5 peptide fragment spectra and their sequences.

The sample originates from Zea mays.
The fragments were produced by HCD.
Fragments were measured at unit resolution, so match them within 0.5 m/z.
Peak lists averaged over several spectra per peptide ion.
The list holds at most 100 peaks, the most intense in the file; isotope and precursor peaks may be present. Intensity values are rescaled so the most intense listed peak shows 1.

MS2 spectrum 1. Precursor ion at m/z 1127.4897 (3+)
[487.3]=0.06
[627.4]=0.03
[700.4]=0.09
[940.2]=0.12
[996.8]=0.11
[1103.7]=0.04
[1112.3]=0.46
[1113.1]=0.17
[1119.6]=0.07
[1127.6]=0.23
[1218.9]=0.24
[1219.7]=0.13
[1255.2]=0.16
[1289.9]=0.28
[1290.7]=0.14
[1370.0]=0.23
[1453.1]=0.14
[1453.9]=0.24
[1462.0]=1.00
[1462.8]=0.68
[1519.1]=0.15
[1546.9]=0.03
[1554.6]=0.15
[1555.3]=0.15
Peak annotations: 1119.6 -> y9, 940.2 -> y15++, 627.4 -> y15+++, 1112.3 -> y18++ +AC[+57.0215]L, 1218.9 -> y20++ +NV, 1289.9 -> y22++ +AA, 1370.0 -> y23++ +C[+57.0215], 1462.0 -> y25++ +PS, 1519.1 -> y26++ +N, 1554.6 -> y27++ +A, 996.8 -> y16++ or b18++, 1453.1 -> y25-NH3++ or y25-H2O++
Sequence: C[+57.0215]IANPSC[+57.0215]AANVAC[+57.0215]LNTC[+57.0215]NNRPDETEC[+57.0215]QIK
Confidence: very likely, 90%
Residues the ladder does not order: C1-I2, P5-S6, N10-V11, A12-L14, N15-R20, P21-K29

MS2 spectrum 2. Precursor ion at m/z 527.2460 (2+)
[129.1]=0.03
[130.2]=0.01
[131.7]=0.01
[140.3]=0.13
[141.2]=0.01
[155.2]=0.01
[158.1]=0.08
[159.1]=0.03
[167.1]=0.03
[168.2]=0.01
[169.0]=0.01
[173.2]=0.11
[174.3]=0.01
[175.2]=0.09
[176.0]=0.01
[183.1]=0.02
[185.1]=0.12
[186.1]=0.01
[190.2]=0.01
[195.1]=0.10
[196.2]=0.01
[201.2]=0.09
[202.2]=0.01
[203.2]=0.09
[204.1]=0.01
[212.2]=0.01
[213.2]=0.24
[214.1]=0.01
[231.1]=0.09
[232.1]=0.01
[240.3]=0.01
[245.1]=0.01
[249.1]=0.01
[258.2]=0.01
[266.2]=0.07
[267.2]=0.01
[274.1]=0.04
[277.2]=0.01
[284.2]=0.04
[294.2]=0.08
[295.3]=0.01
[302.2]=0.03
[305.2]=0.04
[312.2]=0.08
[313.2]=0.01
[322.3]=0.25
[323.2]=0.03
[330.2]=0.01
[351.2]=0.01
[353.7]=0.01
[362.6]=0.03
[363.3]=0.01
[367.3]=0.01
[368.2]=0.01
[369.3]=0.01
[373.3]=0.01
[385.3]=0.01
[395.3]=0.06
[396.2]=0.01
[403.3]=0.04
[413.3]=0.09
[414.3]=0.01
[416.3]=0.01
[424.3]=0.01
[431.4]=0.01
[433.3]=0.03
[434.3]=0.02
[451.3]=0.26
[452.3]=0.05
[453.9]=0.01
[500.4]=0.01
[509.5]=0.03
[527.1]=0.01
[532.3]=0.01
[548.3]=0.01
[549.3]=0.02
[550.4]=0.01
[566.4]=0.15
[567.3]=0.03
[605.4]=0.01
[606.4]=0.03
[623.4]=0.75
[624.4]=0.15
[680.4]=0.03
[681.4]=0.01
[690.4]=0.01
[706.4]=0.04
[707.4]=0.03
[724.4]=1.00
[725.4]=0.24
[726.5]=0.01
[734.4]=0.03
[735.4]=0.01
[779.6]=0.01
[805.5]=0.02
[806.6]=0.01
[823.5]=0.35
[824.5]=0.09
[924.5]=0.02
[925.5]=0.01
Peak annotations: 175.2 -> y1 +R, 322.3 -> y2 +F, 451.3 -> y3 +E, 566.4 -> y4 +D, 623.4 -> y5 +G, 724.4 -> y6 +T, 362.6 -> y6++, 823.5 -> y7 +V, 924.5 -> y8 +T, 231.1 -> b2 +ET, 158.1 -> y1-NH3, 305.2 -> y2-NH3, 433.3 -> y3-H2O, 606.4 -> y5-NH3, 706.4 -> y6-H2O, 213.2 -> b2-H2O, 413.3 -> b4-H2O, 203.2 -> a2, 302.2 -> a3, 414.3 -> b4-H2O isotope, 452.3 -> y3 isotope, 567.3 -> y4 isotope, 624.4 -> y5 isotope, 725.4 -> y6 isotope, 824.5 -> y7 isotope, 925.5 -> y8 isotope
Sequence: ETVTGDEFR
Confidence: near certain, 99%
Residues the ladder does not order: none

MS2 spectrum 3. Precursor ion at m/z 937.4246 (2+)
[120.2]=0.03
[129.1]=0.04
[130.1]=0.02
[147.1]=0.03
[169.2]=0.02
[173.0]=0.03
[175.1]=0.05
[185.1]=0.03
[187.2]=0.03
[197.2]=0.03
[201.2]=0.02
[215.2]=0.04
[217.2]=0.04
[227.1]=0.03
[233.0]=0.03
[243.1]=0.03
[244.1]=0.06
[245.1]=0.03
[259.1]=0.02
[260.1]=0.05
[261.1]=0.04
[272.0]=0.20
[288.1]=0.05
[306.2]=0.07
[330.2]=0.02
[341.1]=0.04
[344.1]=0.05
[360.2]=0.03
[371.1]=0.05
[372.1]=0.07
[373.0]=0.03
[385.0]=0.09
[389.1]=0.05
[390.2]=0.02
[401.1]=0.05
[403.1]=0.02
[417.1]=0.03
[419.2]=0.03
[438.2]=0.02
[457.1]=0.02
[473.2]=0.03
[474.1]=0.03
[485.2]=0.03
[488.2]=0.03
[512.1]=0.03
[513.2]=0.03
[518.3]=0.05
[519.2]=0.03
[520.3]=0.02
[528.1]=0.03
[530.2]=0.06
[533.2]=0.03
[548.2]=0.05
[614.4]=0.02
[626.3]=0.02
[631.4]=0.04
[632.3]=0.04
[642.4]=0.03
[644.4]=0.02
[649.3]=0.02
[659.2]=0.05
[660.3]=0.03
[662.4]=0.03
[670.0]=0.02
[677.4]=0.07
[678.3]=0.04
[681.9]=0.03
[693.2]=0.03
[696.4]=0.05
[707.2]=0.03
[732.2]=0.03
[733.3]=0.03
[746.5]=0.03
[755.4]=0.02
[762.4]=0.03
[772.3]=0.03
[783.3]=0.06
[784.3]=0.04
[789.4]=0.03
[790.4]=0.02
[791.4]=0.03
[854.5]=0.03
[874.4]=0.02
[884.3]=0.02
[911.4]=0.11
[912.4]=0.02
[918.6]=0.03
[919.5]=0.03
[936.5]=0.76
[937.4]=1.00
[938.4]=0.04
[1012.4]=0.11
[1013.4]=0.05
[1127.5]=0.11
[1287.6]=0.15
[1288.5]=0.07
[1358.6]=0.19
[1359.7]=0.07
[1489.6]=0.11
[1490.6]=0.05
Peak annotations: 175.1 -> y1 +R, 288.1 -> y2 +L, 389.1 -> y3 +T, 533.2 -> y5 +GS, 696.4 -> y6 +Y, 783.3 -> y7 +S, 854.5 -> y8 +A, 911.4 -> y9 +G, 1012.4 -> y10 +T, 1127.5 -> y11 +D, 1287.6 -> y12 +C[+57.0215], 644.4 -> y12++, 1358.6 -> y13 +A, 1489.6 -> y14 +M, 173.0 -> b2 +DG, 272.0 -> b3 +V, 385.0 -> b4 +I, 371.1 -> y3-H2O, 244.1 -> a3, 488.2 -> a5, 784.3 -> y7 isotope, 912.4 -> y9 isotope, 1013.4 -> y10 isotope, 1288.5 -> y12 isotope, 1359.7 -> y13 isotope, 1490.6 -> y14 isotope
Sequence: DGVIMAC[+57.0215]DTGASYGSTLR
Confidence: near certain, 99%
Residues the ladder does not order: D1-G2, G14-S15

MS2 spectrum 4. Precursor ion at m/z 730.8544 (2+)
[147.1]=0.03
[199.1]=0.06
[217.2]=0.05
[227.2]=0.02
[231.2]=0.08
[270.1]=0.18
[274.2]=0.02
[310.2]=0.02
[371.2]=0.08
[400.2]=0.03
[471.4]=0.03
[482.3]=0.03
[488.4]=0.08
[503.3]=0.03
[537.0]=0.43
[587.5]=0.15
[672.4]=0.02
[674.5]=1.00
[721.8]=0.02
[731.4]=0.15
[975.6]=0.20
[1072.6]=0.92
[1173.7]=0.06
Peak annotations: 674.5 -> y6, 975.6 -> y9 +GED, 488.4 -> y9++, 1072.6 -> y10 +P, 537.0 -> y10++, 1173.7 -> y11 +T, 587.5 -> y11++, 672.4 -> b7, 270.1 -> b3-H2O, 371.2 -> b4-H2O, 721.8 -> parent-H2O++
Sequence: ASETPGEDPFVVGR
Confidence: very likely, 90%
Residues the ladder does not order: A1-E3, G6-E7, P9-R14

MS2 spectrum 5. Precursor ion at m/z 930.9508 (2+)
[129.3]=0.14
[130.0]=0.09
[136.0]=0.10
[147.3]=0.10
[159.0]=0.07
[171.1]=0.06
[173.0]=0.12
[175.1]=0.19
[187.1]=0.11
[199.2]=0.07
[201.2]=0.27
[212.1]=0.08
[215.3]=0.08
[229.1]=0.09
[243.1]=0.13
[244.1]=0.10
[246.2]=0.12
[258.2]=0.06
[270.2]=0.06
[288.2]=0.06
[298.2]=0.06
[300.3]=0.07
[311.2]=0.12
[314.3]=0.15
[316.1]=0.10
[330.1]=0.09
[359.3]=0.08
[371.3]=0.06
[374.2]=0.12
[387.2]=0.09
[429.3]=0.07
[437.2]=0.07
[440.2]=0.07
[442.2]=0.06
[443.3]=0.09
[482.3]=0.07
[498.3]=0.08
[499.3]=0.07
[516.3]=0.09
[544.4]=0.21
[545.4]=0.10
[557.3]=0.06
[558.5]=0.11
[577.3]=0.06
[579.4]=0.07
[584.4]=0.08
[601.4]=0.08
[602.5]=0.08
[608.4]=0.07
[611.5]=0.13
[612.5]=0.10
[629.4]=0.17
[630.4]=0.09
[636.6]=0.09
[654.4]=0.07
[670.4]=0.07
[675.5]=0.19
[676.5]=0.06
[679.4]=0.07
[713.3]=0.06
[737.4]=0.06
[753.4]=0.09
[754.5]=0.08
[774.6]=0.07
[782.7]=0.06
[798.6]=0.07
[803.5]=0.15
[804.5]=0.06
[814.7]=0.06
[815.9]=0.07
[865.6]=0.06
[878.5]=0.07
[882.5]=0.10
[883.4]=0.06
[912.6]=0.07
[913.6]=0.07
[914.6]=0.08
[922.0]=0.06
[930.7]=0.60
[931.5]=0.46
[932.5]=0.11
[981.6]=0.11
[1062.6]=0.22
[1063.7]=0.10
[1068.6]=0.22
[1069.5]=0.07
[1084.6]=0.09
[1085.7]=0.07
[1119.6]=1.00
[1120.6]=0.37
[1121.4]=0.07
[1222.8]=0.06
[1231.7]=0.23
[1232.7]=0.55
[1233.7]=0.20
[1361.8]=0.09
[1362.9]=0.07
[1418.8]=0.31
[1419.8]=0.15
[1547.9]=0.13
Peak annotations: 175.1 -> y1 +R, 246.2 -> y2 +A, 374.2 -> y3 +Q, 544.4 -> y5 +GL, 675.5 -> y6 +M, 803.5 -> y7 +Q, 1062.6 -> y9 +MQ, 1119.6 -> y10 +G, 1232.7 -> y11 +I, 1361.8 -> y12 +E, 1418.8 -> y13 +G, 1547.9 -> y14 +E, 774.6 -> y14++, 201.2 -> b2 +AE, 314.3 -> b3 +I, 443.3 -> b4 +E, 629.4 -> b6 +GE, 229.1 -> y2-NH3, 482.3 -> b5-H2O, 611.5 -> b6-H2O, 912.6 -> b9-H2O, 173.0 -> a2, 601.4 -> a6, 922.0 -> parent-H2O++, 545.4 -> y5 isotope, 630.4 -> b6 isotope, 676.5 -> y6 isotope, 804.5 -> y7 isotope, 1063.7 -> y9 isotope, 1120.6 -> y10 isotope, 1233.7 -> y11 isotope, 1362.9 -> y12 isotope, 1419.8 -> y13 isotope
Sequence: AEIEGEIGMQQMGLQAR
Confidence: near certain, 99%
Residues the ladder does not order: A1-E2, M9-Q10, G13-L14